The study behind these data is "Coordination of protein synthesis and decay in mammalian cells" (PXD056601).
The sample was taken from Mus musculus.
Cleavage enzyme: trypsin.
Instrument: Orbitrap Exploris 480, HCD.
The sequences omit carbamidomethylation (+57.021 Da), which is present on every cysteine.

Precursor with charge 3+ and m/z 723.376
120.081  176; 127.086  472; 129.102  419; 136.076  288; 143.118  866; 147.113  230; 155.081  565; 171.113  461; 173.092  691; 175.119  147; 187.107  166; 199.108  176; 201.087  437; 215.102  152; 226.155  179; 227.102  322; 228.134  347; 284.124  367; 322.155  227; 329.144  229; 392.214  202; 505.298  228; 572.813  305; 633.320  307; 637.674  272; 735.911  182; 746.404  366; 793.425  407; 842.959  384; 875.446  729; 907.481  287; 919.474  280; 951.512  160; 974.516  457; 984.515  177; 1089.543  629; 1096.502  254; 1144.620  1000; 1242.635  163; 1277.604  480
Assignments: y1 (147.113) | y4 (392.214) | y5 (505.298) | y9 (919.474) | y11 (1144.620) | y11²⁺ (572.813) | y14²⁺ (735.911) | y15²⁺ (793.425) | y16²⁺ (842.959) | y17²⁺ (907.481) | y18³⁺ (637.674) | y19²⁺ (984.515) | b2 (201.087) | y1-H2O (129.102) | a2 (173.092) | int. EGP (284.124) | int. DVN (329.144)
Top hit: AEGPEVDVNLPKADLDISGTK (confident)
PTMs: none
Molecular formula: C93H154N24O35
Calculated mass: 2167.1008 Da
Bonds covered: 11 of 20
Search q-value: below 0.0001
Organism: Mus musculus
Order not fixed by the main ion series: A1-E2, V8-L10, P11-K12, A13-D16, S18-T20
Likely interfering peptide: VAGMDVELTVEER/2 at m/z 724.36, with b2 (171.113) | y1 (175.119) | b3 (228.134) | y5 (633.320) | y6 (746.404) | y7 (875.446) | y8 (974.516) | y9 (1089.543) | y11 (1277.604)